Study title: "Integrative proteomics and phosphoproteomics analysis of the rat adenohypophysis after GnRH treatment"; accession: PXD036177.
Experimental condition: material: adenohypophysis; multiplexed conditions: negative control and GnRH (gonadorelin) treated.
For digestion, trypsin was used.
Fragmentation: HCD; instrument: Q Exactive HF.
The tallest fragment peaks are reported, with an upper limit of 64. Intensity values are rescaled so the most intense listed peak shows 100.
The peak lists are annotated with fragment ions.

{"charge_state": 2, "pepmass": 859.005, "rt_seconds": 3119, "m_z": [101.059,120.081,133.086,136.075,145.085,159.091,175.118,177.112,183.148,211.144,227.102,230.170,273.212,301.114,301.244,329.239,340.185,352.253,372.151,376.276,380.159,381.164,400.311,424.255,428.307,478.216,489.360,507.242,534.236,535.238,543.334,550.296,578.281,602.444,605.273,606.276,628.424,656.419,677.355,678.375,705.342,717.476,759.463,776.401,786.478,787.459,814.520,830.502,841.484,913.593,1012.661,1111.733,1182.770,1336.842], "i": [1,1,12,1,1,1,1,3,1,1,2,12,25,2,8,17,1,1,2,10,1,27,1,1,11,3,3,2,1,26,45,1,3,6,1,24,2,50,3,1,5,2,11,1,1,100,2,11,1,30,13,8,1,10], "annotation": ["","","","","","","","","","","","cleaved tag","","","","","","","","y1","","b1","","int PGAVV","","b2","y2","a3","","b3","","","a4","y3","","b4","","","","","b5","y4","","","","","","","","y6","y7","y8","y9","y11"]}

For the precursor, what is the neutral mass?
The expression (m/z − 1.00728) × 2 evaluates to 1715.995 Da.

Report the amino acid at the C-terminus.
Lysine, written K.

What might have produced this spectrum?
1. [TMT6plex]-C[Trioxidation]PGAVVPVDLLK[TMT6plex], probability 0.90

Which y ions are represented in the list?
y1, y2, y3, y4, y6, y7, y8, y9 and y11.